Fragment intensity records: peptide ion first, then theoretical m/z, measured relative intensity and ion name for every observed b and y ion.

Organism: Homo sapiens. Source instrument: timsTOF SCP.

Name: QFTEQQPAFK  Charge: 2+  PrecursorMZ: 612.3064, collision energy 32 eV
-----
(276.13,67) (b2)
(294.18,99) (y2)
(462.27,80) (y4)
(590.33,54) (y5)
(718.39,100) (y6)
(847.43,79) (y7)
(948.48,93) (y8)
-----

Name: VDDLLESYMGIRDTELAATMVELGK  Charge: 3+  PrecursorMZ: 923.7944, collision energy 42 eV
-----
(317.22,98) (y3)
(330.13,67) (b3)
(443.21,61) (b4)
(556.30,76) (b5)
(676.37,60) (y6)
(685.34,37) (b6)
(917.97,50) (y17^2)
(925.95,100) (b16^2)
(999.51,51) (y18^2)
(1032.58,44) (y10)
(1164.08,55) (y21^2)
-----

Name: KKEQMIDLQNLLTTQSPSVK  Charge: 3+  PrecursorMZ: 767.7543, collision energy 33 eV
-----
(379.72,36) (b6^2)
(430.27,40) (y4)
(437.23,93) (b7^2)
(480.77,40) (y9^2)
(514.30,39) (b4)
(517.30,51) (y5)
(557.80,81) (b9^2)
(594.34,79) (y11^2)
(614.82,88) (b10^2)
(645.36,56) (y6)
(658.36,92) (y12^2)
(671.36,66) (b11^2)
(727.91,75) (b12^2)
(746.40,55) (y7)
(758.42,18) (b6)
(772.42,75) (y14^2)
(778.43,95) (b13^2)
(828.95,49) (b14^2)
(847.45,36) (y8)
(873.45,49) (b7)
(892.98,42) (b15^2)
(894.48,100) (y16^2)
(960.54,59) (y9)
-----